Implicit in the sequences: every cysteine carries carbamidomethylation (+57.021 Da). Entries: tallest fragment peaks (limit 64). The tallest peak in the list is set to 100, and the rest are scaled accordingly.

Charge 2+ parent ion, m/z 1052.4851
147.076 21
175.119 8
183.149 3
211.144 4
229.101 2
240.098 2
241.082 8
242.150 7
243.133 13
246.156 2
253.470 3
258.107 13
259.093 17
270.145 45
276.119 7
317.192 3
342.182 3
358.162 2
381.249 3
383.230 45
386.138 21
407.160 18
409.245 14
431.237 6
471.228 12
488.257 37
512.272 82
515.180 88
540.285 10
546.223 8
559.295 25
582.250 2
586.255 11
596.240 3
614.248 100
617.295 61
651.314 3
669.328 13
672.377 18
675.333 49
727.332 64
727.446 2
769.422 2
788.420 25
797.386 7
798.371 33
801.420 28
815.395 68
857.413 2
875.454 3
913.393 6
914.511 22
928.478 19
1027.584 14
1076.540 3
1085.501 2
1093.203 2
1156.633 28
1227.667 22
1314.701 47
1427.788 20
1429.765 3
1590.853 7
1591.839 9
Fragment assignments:
y1: 147.076
y2-H2O: 258.107
y2-NH3: 259.093
y2: 276.119
internal PIM: 342.182
internal EEV: 358.162
y3: 407.160
internal IPTP: 409.245
internal PIME: 471.228
internal PTPIM: 540.285
y5: 617.295
internal PTPIME: 669.328
b7-H2O: 797.386
y7-NH3: 798.371
b7: 815.395
y8: 928.478
Likeliest peptide: CIEEVLADMDIPTPIMEQ (90%)
Mods: only the fixed ones; Formula: C89H146N20O32S3; Calculated monoisotopic mass: 2102.9574 Da; Precursor mass error: -0.8 ppm; Residues the ladder does not order: C1-A7, D8-D10, I11-T13, P14-I15

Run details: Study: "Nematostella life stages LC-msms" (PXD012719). In terms of species, the sample is from Nematostella vectensis. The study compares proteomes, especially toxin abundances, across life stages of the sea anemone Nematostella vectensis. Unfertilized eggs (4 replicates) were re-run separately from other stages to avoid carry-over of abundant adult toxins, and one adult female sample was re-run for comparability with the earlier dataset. Proteolysis was carried out with trypsin. Source instrument: Q Exactive. The software merged each recognised isotope cluster into one peak at charge 1.